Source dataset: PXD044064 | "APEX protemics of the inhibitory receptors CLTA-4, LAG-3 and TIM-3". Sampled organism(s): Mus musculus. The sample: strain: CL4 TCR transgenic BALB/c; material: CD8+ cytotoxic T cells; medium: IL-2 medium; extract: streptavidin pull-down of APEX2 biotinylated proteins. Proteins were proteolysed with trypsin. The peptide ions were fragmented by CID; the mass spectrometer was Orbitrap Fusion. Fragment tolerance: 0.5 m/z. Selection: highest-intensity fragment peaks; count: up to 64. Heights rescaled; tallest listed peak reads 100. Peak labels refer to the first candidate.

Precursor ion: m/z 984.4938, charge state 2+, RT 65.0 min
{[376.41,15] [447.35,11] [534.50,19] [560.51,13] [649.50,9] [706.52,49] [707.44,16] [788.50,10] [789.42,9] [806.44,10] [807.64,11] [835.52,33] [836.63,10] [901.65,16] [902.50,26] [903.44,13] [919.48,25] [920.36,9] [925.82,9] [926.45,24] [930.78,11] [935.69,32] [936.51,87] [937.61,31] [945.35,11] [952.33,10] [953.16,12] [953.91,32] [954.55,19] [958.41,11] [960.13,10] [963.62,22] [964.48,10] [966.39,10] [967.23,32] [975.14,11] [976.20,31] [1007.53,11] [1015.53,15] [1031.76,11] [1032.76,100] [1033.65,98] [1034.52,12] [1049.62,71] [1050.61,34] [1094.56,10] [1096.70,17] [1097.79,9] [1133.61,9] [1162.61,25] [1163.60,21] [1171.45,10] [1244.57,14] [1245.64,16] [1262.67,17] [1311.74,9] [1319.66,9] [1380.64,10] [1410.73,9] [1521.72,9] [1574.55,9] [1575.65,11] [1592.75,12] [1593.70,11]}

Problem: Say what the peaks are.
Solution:
y1	376.41
y2	447.35
y3	534.50
y4	649.50
y5	706.52
y5+i	707.44
b7	806.44
y6	835.52
y6+i	836.63
b8-NH3	902.50
b8-NH3+i	903.44
b8	919.48
b8+i	920.36
y7	936.51
y7+i	937.61
b9-NH3	1015.53
b9	1032.76
y8	1049.62
y8+i	1050.61
b10	1133.61
y9	1162.61
y9+i	1163.60
b11-H2O	1244.57
b11-NH3	1245.64
b11	1262.67
b12	1319.66
b14	1521.72
b15	1592.75
b15+i	1593.70

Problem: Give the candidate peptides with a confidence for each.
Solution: NSTEC[Carbamidomethyl]TLILTEGDSAK[TMT6plex]
Estimated confidence: high

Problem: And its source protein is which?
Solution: DNA topoisomerase 2-alpha (Top2a, Q01320), residues 450 to 465.